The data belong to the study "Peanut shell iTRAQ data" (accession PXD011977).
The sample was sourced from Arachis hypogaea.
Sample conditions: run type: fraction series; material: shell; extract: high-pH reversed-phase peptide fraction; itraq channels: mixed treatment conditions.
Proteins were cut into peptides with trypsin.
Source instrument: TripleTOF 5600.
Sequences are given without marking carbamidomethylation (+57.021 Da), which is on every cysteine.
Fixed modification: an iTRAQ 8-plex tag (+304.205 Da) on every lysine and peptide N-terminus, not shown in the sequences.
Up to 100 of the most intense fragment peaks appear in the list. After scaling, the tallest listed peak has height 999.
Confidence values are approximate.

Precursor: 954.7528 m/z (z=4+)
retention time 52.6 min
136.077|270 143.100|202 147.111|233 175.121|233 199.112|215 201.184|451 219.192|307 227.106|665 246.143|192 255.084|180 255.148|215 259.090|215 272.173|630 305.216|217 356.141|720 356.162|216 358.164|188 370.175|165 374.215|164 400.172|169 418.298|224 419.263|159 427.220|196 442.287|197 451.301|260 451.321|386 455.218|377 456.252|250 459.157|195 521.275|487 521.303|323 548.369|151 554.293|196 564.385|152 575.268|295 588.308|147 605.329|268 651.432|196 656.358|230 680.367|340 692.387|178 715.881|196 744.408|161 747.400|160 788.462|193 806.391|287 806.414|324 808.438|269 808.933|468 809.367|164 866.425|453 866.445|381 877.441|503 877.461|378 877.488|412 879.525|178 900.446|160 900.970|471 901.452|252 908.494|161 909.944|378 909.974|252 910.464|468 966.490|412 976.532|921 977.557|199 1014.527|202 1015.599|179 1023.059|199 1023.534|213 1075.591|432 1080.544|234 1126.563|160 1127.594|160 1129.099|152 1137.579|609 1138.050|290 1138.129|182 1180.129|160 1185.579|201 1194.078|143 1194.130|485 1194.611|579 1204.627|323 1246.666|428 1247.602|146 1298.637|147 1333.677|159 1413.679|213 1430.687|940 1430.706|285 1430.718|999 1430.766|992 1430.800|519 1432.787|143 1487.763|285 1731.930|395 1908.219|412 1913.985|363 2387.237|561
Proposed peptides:
1) TDSRPSIANLAGENSIIDNLPEEVVANSYGLPR [firm, 99%]
Modifications: only the fixed ones
Calculated mass: 3814.9644 Da
Intensity explained: 32%
Backbone bonds with an ion: 16 of 32
Measured neutral mass: 3814.982 Da
Order taken from the database: D2-N9, N14-L20, N27-S28, Y29-L31
What each peak is: imm(Y) at 136.077; y1 at 175.121; y2-17 at 255.148; y2 at 272.173; int(EEV) at 358.164; int(PEEV) at 455.218; y5-17 at 588.308; y5 at 605.329; b10(2+) at 680.367; y13(2+) at 715.881; b12(2+) at 744.408; b4-17 at 747.400; y7 at 806.414; b13(2+) at 808.933; y8 at 877.461; b15-18(2+) at 900.446; b15-17(2+) at 900.970; y9 at 976.532; y10 at 1075.591; y32(3+) at 1137.579; y11 at 1204.627; b9 at 1246.666; y12 at 1333.677; y13-17 at 1413.679; y13 at 1430.718; b11 at 1430.800; b16-17 at 1913.985